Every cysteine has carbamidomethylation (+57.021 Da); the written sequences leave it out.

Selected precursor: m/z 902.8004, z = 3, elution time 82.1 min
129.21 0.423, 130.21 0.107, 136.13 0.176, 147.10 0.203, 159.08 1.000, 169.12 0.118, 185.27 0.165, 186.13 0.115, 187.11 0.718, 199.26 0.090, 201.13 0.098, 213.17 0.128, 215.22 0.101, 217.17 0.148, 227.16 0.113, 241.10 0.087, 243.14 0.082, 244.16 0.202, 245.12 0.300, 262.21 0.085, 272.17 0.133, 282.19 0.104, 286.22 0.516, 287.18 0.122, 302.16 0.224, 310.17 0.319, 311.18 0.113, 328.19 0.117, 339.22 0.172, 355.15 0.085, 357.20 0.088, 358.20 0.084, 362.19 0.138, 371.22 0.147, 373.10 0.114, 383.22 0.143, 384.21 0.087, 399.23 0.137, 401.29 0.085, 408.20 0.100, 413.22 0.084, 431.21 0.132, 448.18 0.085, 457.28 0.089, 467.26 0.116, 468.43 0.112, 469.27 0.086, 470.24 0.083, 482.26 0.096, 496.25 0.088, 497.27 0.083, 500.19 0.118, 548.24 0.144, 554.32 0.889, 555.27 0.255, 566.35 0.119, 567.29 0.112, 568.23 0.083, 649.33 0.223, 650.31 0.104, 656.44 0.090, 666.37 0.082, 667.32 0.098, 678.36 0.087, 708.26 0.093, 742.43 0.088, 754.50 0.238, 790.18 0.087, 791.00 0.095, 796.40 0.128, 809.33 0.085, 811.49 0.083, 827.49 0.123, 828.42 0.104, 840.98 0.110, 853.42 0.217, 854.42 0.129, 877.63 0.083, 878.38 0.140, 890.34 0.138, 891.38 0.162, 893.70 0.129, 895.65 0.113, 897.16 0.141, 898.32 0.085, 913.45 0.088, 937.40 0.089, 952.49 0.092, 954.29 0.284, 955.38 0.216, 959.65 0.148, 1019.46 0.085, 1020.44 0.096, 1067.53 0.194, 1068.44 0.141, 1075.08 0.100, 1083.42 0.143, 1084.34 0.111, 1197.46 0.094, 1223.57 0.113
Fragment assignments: y1 = 147.10, y2 = 310.17, y3 = 457.28, y4 = 554.32, y5 = 667.32, y6 = 754.50, y7 = 853.42, y8 = 952.49, y9 = 1067.53, y11 = 1223.57, y16++ = 895.65, y17++ = 959.65, b2 = 187.11, b3 = 302.16, b4 = 431.21, b13++ = 742.43, b19++ = 1020.44, y1-H2O = 129.21, y5-H2O = 649.33, b2-H2O = 169.12, a2 = 159.08, immonium Y = 136.13, y4 isotope = 555.27, y7 isotope = 854.42, y9 isotope = 1068.44
Peptide candidates: {"SVDEQDDKPLKVEGVDVVSLPFYK": 0.99}
Mods: none
Bonds covered: 15 of 23
Observed mass: 2705.379 Da
Order taken from the database: S1-V2, Q5-D7, P9-E13, G14-V15

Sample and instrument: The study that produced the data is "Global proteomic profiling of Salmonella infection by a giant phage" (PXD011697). Organism of origin: Salmonella phage SPN3US. Recorded for this sample: material: cells; medium: M9CA medium with glucose. The enzyme used for digestion was trypsin. Instrument of acquisition: Orbitrap Fusion Lumos. Fragment m/z values are accurate only to about 0.5.